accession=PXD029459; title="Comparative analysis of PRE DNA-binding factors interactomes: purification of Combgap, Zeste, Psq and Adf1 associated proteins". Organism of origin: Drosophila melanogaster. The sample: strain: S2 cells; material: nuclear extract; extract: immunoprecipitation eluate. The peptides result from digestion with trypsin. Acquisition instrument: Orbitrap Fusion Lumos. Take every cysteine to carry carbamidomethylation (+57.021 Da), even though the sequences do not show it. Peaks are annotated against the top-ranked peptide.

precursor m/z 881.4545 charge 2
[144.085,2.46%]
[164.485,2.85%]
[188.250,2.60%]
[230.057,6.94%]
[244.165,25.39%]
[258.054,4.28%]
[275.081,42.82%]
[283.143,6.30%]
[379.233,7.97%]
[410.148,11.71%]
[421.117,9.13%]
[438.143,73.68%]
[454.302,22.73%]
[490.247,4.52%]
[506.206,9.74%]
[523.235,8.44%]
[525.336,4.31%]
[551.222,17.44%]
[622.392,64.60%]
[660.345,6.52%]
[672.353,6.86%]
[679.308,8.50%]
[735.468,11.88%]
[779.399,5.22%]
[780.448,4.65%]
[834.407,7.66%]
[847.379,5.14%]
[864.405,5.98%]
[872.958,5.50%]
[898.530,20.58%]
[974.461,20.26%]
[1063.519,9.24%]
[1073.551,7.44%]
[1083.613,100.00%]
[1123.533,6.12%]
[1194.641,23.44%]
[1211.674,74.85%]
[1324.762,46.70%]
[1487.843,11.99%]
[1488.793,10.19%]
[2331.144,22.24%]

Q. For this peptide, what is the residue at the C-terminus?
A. K, lysine.

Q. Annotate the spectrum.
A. 244.17 -> y2 +PK, 454.30 -> y4 +PL, 525.34 -> y5 +A, 622.39 -> y6 +P, 735.47 -> y7 +L, 898.53 -> y8 +Y, 1083.61 -> y10 +GQ, 1211.67 -> y11 +Q, 1324.76 -> y12 +L, 1487.84 -> y13 +Y, 275.08 -> b2 +CN, 438.14 -> b3 +Y, 551.22 -> b4 +L, 1194.64 -> y11-NH3, 258.05 -> b2-NH3, 421.12 -> b3-NH3, 410.15 -> a3, 523.24 -> a4, 379.23 -> internal-LPAP

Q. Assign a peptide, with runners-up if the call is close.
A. CNYLQGQYLPAPLPK
Certainty: almost certain